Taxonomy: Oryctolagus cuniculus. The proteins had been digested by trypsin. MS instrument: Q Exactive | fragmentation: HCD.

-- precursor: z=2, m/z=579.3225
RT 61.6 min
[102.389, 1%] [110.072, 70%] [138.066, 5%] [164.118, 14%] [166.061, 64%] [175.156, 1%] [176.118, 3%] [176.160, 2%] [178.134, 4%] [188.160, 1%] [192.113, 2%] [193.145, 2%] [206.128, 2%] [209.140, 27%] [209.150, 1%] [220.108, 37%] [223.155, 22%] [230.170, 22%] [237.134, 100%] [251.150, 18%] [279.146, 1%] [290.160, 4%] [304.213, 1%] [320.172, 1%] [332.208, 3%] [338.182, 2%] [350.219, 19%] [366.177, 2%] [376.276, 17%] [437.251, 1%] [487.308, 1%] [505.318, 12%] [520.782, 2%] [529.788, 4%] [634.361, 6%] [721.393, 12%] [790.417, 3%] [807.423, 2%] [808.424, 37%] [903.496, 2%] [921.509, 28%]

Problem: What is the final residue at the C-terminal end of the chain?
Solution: Residue: lysine (K).

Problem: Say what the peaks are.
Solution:
376.276	y1 +K[TMT6plex]
505.318	y2 +E
634.361	y3 +E
721.393	y4 +S
808.424	y5 +S
921.509	y6 +L
529.788	y7^2 +H
237.134	b2 +VH
350.219	b3 +L
437.251	b4 +S
487.308	y2-H2O
790.417	y5-H2O
903.496	y6-H2O
520.782	y7-H2O^2
332.208	b3-H2O
209.140	a2
223.155	int. HL-CO
251.150	int. HL
320.172	int. HLS-H2O
338.182	int. HLS
110.072	immonium H
230.170	whole tag

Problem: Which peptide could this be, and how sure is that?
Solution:
1) VHLSSEEK[TMT6plex] (confidence 0.99)

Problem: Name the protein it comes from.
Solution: Hemoglobin subunit beta-1/2 (HBB1, P02057), residues 2 to 9 (not unique: other genes encoding it, 3).

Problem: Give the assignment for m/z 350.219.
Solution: The ion observed at m/z 350.219 is b3. It represents the first 3 residues (VHL), charge 1+.

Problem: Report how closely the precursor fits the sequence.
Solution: The deviation from the calculated m/z of 579.3218 is +1.2 ppm.

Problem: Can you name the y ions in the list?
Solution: y1, y2, y3, y4, y5, y6 and y7.